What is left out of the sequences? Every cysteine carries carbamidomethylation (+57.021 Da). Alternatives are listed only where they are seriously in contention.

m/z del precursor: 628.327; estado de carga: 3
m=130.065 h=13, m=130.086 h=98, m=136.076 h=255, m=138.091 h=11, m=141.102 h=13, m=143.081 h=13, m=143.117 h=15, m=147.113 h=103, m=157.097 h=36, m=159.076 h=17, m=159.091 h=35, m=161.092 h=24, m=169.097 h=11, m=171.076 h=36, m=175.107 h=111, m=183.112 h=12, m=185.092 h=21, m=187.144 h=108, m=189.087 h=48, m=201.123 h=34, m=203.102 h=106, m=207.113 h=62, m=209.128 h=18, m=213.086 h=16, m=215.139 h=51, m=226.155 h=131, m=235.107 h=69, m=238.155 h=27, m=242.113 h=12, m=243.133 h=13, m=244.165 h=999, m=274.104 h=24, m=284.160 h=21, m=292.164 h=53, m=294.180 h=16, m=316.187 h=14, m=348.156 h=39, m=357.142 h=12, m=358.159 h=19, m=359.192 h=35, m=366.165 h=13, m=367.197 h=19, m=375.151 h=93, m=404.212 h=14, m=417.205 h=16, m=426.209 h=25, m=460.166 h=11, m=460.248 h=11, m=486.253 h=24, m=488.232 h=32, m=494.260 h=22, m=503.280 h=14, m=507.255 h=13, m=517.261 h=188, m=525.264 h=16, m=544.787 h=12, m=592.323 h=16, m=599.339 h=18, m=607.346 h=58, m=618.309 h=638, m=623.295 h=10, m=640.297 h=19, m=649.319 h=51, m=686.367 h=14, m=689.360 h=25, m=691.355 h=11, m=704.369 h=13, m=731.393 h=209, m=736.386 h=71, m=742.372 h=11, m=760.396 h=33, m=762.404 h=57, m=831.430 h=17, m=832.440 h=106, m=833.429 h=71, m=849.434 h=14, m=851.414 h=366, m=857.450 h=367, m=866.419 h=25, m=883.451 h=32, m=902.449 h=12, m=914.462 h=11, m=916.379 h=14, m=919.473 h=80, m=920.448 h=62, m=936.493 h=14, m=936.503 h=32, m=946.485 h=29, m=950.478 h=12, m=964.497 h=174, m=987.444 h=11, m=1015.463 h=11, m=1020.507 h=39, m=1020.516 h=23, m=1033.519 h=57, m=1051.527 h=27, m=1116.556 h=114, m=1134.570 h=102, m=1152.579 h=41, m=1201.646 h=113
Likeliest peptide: TTYKLEDLSTITSADPK
Match confidence: very high
Modified residues: none
Theoretical neutral mass: 1881.9571 Da
Intensity explained: 73%
Bond coverage: 14 of 16
Protein match: Subtilase family protein (SAMN05444388_101751, A0A1M5H8U8)
Residues: 197-213
Observed mass: 1881.959 Da
Residues the ladder does not order: S13-A14
Annotation: {"147.11": "y(1)+", "244.17": "y(2)+", "359.19": "y(3)+", "517.26": "y(5)+", "618.31": "y(6)+", "731.39": "y(7)+", "832.44": "y(8)+", "919.47": "y(9)+", "203.10": "b(2)+", "366.17": "b(3)+", "494.26": "b(4)+", "607.35": "b(5)+", "736.39": "b(6)+", "851.41": "b(7)+", "426.21": "b(7)++", "964.50": "b(8)+", "1051.53": "b(9)+", "1152.58": "b(10)+", "130.09": "y(1)-NH3+", "226.16": "y(2)-H2O+", "902.45": "y(9)-NH3+", "185.09": "b(2)-H2O+", "348.16": "b(3)-H2O+", "417.21": "b(7)-H2O++", "946.49": "b(8)-H2O+", "1033.52": "b(9)-H2O+", "1134.57": "b(10)-H2O+", "175.11": "a(2)+", "936.50": "a(8)+", "159.08": "SA internal", "161.09": "ST-CO internal", "171.08": "ST-H2O internal", "183.11": "LS-H2O internal", "187.14": "TI-CO internal", "189.09": "ST internal", "201.12": "LS internal", "213.09": "DP internal", "215.14": "TI internal", "243.13": "LE internal", "274.10": "SAD internal", "292.16": "YK internal", "316.19": "TIT internal", "358.16": "LED internal", "375.15": "TSAD internal", "486.25": "KLED internal", "136.08": "Y immonium"}

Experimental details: Sample source (organism): Flavobacterium johnsoniae. enzyme=trypsin. The instrument in this experiment was Q Exactive Plus. The peak lists were processed by MaxQuant, which moves fragments of known charge to their 1+ m/z.